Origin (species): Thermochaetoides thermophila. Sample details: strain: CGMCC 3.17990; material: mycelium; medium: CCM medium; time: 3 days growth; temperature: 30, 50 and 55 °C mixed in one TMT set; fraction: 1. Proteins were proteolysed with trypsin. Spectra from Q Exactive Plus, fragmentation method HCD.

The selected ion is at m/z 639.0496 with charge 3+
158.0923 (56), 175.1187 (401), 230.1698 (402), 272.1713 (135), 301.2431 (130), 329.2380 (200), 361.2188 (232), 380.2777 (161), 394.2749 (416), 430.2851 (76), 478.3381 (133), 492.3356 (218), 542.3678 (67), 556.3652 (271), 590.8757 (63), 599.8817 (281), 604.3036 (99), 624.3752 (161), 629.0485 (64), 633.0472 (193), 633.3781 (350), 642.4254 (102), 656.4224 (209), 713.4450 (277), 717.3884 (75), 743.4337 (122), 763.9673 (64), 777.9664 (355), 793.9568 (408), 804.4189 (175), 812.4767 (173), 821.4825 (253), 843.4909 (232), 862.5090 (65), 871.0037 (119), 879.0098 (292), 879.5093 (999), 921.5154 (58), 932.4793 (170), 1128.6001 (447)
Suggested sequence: (+229.16)-VTK(+229.16)PVQSINESVR 99%
Elemental formula: C78[13C]8H149N21[15N]2O25
Mass error: -1.8 ppm
Bond coverage: 11 of 12
Neutral mass: 1914.127 Da
What each peak is: 158.0923 is y1-NH3 | 175.1187 is y1 | 230.1698 is whole tag | 301.2431 is a1 | 329.2380 is b1 | 361.2188 is y3 | 394.2749 is b3++ | 430.2851 is b2 | 492.3356 is b5++ | 556.3652 is b6++ | 590.8757 is b7-H2O++ | 599.8817 is b7++ | 604.3036 is y5 | 633.0472 is prec-H2O+++ | 633.3781 is prec-NH3+++ | 656.4224 is b8++ | 713.4450 is b9++ | 717.3884 is y6 | 743.4337 is y11++ | 777.9664 is b10++ | 793.9568 is y12++ | 804.4189 is y7 | 812.4767 is b11-H2O++ | 821.4825 is b11++ | 862.5090 is b12-NH3++ | 932.4793 is y8 | 1128.6001 is y10